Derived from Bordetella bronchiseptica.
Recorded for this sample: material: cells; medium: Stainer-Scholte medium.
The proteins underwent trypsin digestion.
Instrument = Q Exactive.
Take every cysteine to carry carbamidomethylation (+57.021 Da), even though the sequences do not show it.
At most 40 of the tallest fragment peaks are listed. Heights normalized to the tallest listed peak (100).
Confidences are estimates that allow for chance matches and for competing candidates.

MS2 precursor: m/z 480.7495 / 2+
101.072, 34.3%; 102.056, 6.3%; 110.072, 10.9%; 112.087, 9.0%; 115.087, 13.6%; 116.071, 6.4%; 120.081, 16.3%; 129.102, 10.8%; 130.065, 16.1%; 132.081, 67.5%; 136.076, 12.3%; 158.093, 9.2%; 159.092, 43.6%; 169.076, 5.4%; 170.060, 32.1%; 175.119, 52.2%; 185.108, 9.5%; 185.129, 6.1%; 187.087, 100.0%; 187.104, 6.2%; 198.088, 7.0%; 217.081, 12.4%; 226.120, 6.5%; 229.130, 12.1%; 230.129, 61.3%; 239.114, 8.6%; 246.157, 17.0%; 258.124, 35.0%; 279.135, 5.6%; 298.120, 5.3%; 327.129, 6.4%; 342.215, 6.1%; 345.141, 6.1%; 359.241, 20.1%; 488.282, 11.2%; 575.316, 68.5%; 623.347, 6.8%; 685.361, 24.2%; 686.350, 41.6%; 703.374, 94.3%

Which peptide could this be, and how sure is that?
AWQSELAR (firm, 99%)

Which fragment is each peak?
y6 (703.374); y5 (575.316); a2 (230.129); y1 (175.119); imm W (159.092); y6-NH3 (686.350); b2 (258.124); imm Q (101.072); y6-H2O (685.361); y3 (359.241); y2 (246.157); int. SE (217.081); y2-NH3 (229.130); y4 (488.282); y1-NH3 (158.093); imm R-NH3 (112.087); int. QSE-H2O (327.129); imm E (102.056); int. LA (185.129); y3-NH3 (342.215); int. QSE (345.141)

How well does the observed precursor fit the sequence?
Calculated m/z 480.7485 implies an error of +2.0 ppm.

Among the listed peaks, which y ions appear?
y1, y2, y3, y4, y5 and y6.

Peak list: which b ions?
b2.